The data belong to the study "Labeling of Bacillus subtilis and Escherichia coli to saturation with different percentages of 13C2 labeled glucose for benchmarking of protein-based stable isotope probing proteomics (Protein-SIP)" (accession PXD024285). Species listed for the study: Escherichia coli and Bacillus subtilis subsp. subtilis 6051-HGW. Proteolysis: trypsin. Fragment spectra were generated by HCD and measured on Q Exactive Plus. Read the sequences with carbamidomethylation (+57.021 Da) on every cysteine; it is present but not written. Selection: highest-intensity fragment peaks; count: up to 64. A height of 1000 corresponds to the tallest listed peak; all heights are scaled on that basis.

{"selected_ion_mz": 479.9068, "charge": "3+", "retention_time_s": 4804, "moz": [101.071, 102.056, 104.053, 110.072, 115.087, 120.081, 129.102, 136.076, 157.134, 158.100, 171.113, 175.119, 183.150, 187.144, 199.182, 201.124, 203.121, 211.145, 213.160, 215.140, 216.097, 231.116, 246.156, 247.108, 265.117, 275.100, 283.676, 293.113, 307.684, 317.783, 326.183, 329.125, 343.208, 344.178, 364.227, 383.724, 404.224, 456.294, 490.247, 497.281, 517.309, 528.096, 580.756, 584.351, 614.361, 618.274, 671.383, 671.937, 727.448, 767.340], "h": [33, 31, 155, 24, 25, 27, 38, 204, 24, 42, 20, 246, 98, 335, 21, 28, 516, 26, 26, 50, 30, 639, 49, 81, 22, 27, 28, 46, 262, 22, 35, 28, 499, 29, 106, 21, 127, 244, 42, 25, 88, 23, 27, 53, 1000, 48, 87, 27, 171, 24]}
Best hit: TLEYEMSQLPAR
Probability correct: 99%
Chemical formula: C62H100N16O21S
Monoisotopic mass: 1436.6970 Da
Precursor mass error: +1.1 ppm
Matched intensity: 36%
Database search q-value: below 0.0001
Species: Escherichia coli
Observed mass: 1436.699 Da
Order not shown by the fragments: T1-L2, Y4-M6
Assigned peaks: y1 +R = 175.119 | y2 +A = 246.156 | y3 +P = 343.208 | y4 +L = 456.294 | y5 +Q = 584.351 | y6 +S = 671.383 | b2 +TL = 215.140 | b3 +E = 344.178 | y3-NH3 = 326.183 | b5-H2O = 618.274 | a2 = 187.144 | immonium Q = 101.071 | immonium E = 102.056 | immonium M = 104.053 | immonium Y = 136.076